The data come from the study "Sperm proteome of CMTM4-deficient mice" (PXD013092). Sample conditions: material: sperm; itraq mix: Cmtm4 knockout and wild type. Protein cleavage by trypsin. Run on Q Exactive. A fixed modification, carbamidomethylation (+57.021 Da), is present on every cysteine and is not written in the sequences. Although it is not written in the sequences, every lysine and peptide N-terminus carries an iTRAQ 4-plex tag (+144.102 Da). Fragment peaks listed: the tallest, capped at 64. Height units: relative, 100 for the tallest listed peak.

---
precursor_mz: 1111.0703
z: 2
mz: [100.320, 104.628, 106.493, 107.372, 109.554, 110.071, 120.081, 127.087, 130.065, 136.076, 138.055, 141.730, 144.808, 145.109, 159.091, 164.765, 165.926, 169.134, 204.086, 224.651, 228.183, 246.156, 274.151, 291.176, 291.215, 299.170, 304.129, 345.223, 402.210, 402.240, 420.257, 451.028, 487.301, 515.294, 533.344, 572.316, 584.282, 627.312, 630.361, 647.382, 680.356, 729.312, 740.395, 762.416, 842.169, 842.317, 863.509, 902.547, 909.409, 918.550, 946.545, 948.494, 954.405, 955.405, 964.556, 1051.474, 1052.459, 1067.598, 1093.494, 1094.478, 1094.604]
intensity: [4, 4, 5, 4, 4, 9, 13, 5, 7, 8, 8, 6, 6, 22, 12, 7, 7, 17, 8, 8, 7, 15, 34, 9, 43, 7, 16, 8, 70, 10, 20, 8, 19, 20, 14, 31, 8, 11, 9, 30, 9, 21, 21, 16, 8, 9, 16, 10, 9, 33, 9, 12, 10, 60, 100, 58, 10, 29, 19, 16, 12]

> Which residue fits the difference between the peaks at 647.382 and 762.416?
That is a gap of 115.034, so it matches aspartate (D) (residue mass 115.027).

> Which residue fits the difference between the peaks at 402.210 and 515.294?
The peaks are 113.084 apart, matching leucine or isoleucine (L/I) with residue mass 113.084.

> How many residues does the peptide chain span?
16 residues long.

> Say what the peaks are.
y1 291.215
y2 420.257
y3 533.344
y4 647.382
y5 762.416
y6 948.494
b1 274.151
b2 402.210
b3 515.294
b4 572.316
y4-NH3 630.361
a1 246.156
a3 487.301
int(QLG) 299.170
immonium F 120.081
immonium W 159.091
cleaved tag 145.109

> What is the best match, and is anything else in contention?
1. EQLGPVTQEFWDNLEK (prob. 99%)

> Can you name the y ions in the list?
y1, y2, y3, y4, y5 and y6.

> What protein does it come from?
Apolipoprotein A-I (APOA1, P15497, Bos taurus), residues 85 to 100.

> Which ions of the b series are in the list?
b1, b2, b3 and b4.

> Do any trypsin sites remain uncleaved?
No, none.